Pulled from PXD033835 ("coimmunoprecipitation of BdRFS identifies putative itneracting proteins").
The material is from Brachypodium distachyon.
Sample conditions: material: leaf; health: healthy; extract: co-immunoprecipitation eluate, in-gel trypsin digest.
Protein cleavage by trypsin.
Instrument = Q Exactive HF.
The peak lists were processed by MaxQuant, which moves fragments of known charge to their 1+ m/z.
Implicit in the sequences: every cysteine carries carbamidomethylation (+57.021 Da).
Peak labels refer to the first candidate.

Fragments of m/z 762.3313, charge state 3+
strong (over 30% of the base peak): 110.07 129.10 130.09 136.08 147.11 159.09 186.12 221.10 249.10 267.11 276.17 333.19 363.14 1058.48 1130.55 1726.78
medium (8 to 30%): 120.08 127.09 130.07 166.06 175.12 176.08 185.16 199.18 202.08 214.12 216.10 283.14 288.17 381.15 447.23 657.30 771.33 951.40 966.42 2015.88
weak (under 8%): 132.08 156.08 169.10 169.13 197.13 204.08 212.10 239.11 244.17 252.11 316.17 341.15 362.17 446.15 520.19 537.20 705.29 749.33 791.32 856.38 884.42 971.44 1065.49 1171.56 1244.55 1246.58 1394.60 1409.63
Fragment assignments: 175.12: y(1), 276.17: y(2), 657.30: y(5), 771.33: y(6), 884.42: y(7), 971.44: y(8), 1058.48: y(9), 1171.56: y(10), 856.38: y(14)(2+), 216.10: b(2), 446.15: b(4), 705.29: b(6), 252.11: y(4)-17(2+), 749.33: b(13)-17(2+), 363.14: internal NHE-18, 381.15: internal NHE, 110.07: imm. H, 136.08: imm. Y
What it could be: {"TNDDKMMDYLSSLNHEDTR": "99%"}
Elemental formula: C92H145N27O37S2
Mass error: -0.7 ppm
Intensity explained: 29%
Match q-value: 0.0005
Protein match: Porphobilinogen deaminase, chloroplastic (LOC100836032, I1HXN5)
Residues: 254-272
Precursor neutral mass: 2283.972 Da
Order taken from the database: T1-N2, M7-Y9, H15-D17